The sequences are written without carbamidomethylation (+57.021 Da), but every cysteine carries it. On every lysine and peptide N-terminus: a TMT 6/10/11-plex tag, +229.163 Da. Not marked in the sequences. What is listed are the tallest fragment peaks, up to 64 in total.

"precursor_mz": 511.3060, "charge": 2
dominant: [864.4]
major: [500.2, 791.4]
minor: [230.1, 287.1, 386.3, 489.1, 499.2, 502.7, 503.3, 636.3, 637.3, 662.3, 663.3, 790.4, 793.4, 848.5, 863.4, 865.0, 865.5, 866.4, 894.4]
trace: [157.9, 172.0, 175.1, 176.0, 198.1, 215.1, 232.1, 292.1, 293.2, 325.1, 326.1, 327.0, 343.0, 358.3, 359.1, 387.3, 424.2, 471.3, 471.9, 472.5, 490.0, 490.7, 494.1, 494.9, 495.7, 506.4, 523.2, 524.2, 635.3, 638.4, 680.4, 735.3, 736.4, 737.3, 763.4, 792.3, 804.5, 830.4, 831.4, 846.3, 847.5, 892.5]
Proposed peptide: GVIYQGR [near certain, 99%]
Modified residues: only the fixed ones
Formula: C43[13C]4H77N12[15N]O12
Precursor error: +5.4 ppm
Bond coverage: 6 of 6
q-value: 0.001
From protein: NADP-dependent malic enzyme (maeB, P76558)
Location: 223-229
Taxon: Escherichia coli
Observed mass: 1020.597 Da
Fragment annotation:
y1-NH3	157.9
y1	175.1
y2-NH3	215.1
y2	232.1
b1	287.1
a2	358.3
b2	386.3
b2+i	387.3
a3	471.3
b3	499.2
y4	523.2
y5	636.3
b4	662.3
b5	790.4
b6	847.5

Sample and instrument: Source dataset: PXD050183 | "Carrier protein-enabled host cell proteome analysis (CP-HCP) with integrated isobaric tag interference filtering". Species: Escherichia coli. Sample details: strain: DH5-alpha; material: cell lysate digest; medium: LB broth. Digestion enzyme: trypsin. Mass spectrometer Orbitrap Fusion, fragmentation CID. The fragment scans are low resolution (about ±0.5 m/z).